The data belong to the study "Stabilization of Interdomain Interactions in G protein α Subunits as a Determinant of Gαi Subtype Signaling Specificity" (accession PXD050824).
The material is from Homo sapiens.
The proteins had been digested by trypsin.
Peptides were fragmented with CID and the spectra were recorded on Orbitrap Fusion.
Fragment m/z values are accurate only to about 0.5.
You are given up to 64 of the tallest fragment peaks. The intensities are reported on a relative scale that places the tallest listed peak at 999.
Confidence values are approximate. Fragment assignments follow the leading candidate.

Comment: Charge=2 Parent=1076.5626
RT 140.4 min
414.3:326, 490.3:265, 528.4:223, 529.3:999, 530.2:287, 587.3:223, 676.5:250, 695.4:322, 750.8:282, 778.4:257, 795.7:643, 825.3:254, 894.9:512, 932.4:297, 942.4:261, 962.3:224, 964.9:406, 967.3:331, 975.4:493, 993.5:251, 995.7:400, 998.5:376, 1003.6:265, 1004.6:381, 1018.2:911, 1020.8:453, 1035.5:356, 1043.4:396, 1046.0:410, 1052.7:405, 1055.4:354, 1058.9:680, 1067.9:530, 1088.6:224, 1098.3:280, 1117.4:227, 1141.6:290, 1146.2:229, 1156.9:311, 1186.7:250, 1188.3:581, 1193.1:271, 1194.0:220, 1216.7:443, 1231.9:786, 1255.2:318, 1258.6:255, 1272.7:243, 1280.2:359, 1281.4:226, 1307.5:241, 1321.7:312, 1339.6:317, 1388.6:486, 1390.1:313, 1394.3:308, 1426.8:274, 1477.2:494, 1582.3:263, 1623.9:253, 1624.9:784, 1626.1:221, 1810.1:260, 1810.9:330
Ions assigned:
| m/z | ion |
|---|---|
| 490.3 | y2 |
| 795.7 | y5 |
| 942.4 | y6 |
| 1272.7 | y9 |
| 1623.9 | y12 |
| 1810.1 | y14 |
| 414.3 | b2 |
| 529.3 | b3 |
| 676.5 | b4 |
| 1067.9 | p-H2O 2+ |
| 530.2 | b3 iso1 |
| 1810.9 | y14 iso1 |
Assignment: [+229.1629]-IADFGFSNEFTFGNK[+229.1629]
Match probability: 99%
Modified residues: a TMT 6/10/11-plex tag on the N-terminus and a TMT 6/10/11-plex tag on K15
Calculated monoisotopic mass: 2151.1043 Da
Bond coverage: 8 of 14
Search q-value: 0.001
From protein: Serine/threonine-protein kinase MARK2 (MARK2, Q7KZI7)
Organism: Homo sapiens
Order not fixed by the main ion series: G5-F6, S7-E9, T11-G13, N14-K15